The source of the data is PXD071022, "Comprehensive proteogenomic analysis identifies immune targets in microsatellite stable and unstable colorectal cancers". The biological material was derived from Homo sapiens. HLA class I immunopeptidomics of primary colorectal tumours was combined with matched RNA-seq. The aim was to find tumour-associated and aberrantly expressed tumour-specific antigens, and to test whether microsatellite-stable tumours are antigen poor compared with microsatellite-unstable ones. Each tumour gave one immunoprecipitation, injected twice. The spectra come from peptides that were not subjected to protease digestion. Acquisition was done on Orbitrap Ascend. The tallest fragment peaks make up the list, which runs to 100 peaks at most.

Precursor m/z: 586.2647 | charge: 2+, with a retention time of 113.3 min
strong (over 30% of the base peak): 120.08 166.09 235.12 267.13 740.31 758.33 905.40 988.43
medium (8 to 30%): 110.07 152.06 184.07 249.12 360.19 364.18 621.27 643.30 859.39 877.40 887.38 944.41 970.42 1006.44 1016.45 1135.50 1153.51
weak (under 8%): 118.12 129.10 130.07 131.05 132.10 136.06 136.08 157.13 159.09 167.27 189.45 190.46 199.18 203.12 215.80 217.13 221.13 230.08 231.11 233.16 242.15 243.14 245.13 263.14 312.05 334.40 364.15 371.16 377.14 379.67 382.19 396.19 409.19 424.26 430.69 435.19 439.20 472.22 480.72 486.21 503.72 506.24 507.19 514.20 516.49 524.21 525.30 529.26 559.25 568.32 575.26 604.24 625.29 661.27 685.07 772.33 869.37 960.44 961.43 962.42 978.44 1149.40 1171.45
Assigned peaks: 166.09 y1, 267.13 y2, 235.12 b2, 382.19 b3, 529.26 b4, 643.30 b5, 758.33 b6, 379.67 b6(2+), 905.40 b7, 1006.44 b8, 503.72 b8(2+), 249.12 y2-18, 396.19 y3-18, 772.33 y6-18, 1016.45 y8-18, 364.18 b3-18, 625.29 b5-18, 740.31 b6-18, 371.16 b6-17(2+), 887.38 b7-18, 988.43 b8-18, 877.40 a7, 978.44 a8, 217.13 int(PF-28), 230.08 int(ND), 245.13 int(PF), 364.15 int(DFT), 377.14 int(FND), 409.19 int(FFN), 506.24 int(PFFN), 524.21 int(FFND), 621.27 int(PFFND), 110.07 H immonium, 120.08 F immonium
Match: HPFFNDFTF
Confidence in the match: 99%
Elemental formula: C59H70N12O14; Theoretical neutral mass: 1170.5134 Da; Precursor mass error: +1.2 ppm; Intensity explained: 75%; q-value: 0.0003; Protein match: Suppressor of tumorigenicity 14 protein (ST14, Q9Y5Y6); Position in protein: 700-708; Precursor neutral mass: 1170.515 Da